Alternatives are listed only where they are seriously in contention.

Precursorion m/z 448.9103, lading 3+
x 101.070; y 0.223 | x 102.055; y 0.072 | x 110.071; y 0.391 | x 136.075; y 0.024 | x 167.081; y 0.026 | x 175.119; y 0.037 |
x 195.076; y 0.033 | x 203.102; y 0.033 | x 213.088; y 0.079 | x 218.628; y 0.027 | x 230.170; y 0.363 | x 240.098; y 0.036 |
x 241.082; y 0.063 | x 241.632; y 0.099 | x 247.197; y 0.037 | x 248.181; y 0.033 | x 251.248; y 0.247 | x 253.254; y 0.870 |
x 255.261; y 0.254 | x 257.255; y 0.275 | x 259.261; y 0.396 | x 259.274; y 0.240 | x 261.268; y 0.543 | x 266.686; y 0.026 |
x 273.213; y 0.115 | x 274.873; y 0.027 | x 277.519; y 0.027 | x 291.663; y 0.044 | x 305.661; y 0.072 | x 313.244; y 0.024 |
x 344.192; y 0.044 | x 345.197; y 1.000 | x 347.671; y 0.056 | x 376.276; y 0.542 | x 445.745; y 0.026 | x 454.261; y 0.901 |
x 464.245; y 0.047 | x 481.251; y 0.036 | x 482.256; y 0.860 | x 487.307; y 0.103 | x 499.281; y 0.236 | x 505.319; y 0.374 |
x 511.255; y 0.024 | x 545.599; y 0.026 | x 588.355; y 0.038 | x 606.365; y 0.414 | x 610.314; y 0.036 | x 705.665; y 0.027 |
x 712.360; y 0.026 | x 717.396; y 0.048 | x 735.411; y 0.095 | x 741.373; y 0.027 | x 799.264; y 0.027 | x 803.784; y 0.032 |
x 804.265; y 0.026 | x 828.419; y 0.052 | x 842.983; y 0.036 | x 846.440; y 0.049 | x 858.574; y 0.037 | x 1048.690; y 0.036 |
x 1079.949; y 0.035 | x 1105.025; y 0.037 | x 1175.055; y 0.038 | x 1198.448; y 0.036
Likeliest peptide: [TMT6plex]-DHQETEK[TMT6plex], 0.99
Modifications: a TMT 6/10/11-plex tag on the N-terminus and a TMT 6/10/11-plex tag on K7
Chemical formula: C51[13C]8H95N13[15N]2O20
Matched intensity: 56%
Bonds covered: 6 of 6
Neutral mass: 1343.709 Da
Ions assigned: 101.070 imm. Q, 102.055 imm. E, 110.071 imm. H, 230.170 intact tag, 241.632 b2++, 305.661 b3++, 345.197 b1+, 376.276 y1+, 454.261 a2+, 464.245 b2-H2O+, 482.256 b2+, 487.307 y2-H2O+, 505.319 y2+, 588.355 y3-H2O+, 606.365 y3+, 610.314 b3+, 717.396 y4-H2O+, 735.411 y4+, 846.440 y5-NH3+

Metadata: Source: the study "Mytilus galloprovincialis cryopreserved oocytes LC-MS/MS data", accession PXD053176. Source organism: Mytilus galloprovincialis. Recorded for this sample: material: oocytes; multiplexed conditions: seawater control, DMSO 1.5 M, ethylene glycol 1.5 M, each cryoprotectant with flash freezing or monitored slow freezing; fraction: 1. Digestion was done with trypsin. Spectra were acquired on LTQ Orbitrap Elite.